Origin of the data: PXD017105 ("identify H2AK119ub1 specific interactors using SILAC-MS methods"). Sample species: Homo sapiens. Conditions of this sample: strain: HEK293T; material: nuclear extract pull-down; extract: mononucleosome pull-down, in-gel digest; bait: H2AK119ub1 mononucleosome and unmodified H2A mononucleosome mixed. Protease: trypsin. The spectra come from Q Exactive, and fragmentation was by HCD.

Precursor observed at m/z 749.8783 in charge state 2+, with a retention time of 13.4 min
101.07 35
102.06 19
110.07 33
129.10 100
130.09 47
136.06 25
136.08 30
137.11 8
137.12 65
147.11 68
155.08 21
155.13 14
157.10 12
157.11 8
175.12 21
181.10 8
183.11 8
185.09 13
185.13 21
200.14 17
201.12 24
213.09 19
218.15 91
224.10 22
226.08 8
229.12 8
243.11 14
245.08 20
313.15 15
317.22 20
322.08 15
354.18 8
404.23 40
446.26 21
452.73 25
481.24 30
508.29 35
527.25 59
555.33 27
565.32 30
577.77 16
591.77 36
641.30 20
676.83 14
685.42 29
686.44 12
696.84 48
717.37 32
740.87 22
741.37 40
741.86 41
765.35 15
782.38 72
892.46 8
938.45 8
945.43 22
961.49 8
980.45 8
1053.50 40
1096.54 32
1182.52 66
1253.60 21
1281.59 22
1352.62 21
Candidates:
  RKGD[Dehydrated]EVDGVDEVAK, very low, 20%
  RKGDEVD[Dehydrated]GVDEVAK, very low, 15%
The doubt is over which residue is modified.
Peak labels under the best match: y1 147.11 | y2 218.15 | y3 317.22 | y4 446.26 | y7 717.37 | b7 782.38 | b9 938.45 | b10 1053.50 | b10++ 527.25 | b11 1182.52 | b11++ 591.77 | b12 1281.59 | b12++ 641.30 | b13 1352.62 | b13++ 676.83 | y1-H2O 129.10 | y1-NH3 130.09 | y2-H2O 200.14 | y2-NH3 201.12 | b7-NH3 765.35 | parent-H2O++ 740.87 | parent-NH3++ 741.37 | internal GV 157.10 | internal EV 229.12 | internal DE 245.08 | imm. E 102.06